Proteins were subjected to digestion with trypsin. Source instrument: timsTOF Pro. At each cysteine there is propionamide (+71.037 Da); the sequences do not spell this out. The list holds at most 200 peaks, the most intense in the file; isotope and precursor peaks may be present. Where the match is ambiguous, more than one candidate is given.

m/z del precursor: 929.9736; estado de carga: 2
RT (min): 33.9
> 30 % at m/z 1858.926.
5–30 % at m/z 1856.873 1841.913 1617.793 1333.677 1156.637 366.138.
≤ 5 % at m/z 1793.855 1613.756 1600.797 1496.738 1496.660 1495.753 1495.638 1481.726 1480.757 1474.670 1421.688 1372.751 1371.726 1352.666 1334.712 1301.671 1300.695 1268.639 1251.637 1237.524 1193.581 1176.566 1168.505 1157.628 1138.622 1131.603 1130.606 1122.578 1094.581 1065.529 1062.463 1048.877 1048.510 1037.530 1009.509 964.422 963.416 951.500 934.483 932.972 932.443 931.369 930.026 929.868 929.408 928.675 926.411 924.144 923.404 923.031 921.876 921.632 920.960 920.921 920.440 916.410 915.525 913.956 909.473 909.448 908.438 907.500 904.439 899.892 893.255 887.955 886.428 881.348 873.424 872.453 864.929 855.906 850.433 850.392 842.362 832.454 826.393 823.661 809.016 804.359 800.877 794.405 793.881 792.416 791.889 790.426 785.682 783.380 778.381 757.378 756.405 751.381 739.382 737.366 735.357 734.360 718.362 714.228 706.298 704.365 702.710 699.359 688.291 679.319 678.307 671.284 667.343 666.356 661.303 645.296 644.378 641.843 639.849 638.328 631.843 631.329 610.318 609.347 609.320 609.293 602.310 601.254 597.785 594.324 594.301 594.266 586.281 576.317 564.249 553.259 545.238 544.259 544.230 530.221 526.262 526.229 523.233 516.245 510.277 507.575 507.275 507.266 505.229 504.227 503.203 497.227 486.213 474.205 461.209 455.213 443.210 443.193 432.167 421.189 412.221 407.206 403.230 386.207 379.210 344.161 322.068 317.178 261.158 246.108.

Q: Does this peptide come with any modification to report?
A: No reportable modification.

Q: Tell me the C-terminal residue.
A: Lysine, written K.

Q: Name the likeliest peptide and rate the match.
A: LQHQTELTNQLEYNK
Assignment confidence: confident

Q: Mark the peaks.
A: 261.158 y2+, 379.210 b3+, 507.266 b4+, 553.259 y4+, 666.356 y5+, 718.362 b12++, 737.366 b6+, 794.405 y6+, 800.877 y13-NH3++, 850.433 b7+, 864.929 y14-NH3++, 873.424 y14++, 908.438 y7+, 920.960 p-H2O++, 934.483 b8-NH3+, 951.500 b8+, 1009.509 y8+, 1048.510 b9-NH3+, 1065.529 b9+, 1122.578 y9+, 1176.566 b10-NH3+, 1193.581 b10+, 1251.637 y10+, 1352.666 y11+, 1480.757 y12+, 1600.797 y13-NH3+, 1617.793 y13+, 1858.926 p+